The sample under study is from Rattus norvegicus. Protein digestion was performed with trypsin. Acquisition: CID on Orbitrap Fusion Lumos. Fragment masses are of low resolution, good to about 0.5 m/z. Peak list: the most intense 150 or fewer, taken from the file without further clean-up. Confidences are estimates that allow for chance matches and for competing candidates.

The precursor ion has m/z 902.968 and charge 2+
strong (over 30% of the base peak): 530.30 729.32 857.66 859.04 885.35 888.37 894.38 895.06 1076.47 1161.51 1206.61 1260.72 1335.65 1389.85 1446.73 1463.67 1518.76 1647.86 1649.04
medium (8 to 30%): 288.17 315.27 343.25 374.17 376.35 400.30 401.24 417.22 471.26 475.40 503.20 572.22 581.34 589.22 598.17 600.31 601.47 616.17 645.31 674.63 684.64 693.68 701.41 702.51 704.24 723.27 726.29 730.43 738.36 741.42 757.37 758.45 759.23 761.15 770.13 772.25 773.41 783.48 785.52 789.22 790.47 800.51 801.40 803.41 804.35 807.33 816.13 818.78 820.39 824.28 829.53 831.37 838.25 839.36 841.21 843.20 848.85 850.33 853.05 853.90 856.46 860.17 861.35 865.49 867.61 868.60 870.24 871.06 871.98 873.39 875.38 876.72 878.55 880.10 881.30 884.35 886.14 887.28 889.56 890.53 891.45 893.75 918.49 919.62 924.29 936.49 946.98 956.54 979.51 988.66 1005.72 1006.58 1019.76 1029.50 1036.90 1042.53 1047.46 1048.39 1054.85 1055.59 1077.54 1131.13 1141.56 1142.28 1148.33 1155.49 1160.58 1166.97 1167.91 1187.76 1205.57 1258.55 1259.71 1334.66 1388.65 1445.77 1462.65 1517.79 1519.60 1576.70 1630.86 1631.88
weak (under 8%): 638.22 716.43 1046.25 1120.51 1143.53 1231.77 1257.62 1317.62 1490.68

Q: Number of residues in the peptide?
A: Peptide length = 13 residues.

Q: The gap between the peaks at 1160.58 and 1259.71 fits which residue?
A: Difference 99.13, in line with valine (V) (residue mass 99.07).

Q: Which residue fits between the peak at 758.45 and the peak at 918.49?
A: Taking the difference yields 160.04, in agreement with cysteine (C) with carbamidomethylation, residue mass 160.03.

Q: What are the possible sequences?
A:
* [TMT6plex]-IQEEASC[Carbamidomethyl]LVEELR: 99%

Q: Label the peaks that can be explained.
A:
288.17,y(2)
417.22,y(3)
645.31,y(5)
758.45,y(6)
918.49,y(7)
1076.47,y(9)
1205.57,y(10)
1334.66,y(11)
1462.65,y(12)
343.25,b(1)
471.26,b(2)
600.31,b(3)
729.32,b(4)
800.51,b(5)
1047.46,b(7)
1160.58,b(8)
1259.71,b(9)
1388.65,b(10)
1517.79,b(11)
1630.86,b(12)
741.42,y(6)-NH3
1317.62,y(11)-NH3
783.48,b(5)-NH3
1029.50,b(7)-H2O
1143.53,b(8)-NH3
315.27,a(1)
701.41,a(4)
1231.77,a(9)
894.38,precursor-H2O++
601.47,b(3) isotope
1048.39,b(7) isotope
1077.54,y(9) isotope
1631.88,b(12) isotope

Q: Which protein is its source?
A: Cytochrome P450 2C55 (Cyp2c55, P33273), residues 145 to 157; it is shared, with other genes numbering 1.

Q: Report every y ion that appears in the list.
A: y2, y3, y5, y6, y7, y9, y10, y11 and y12.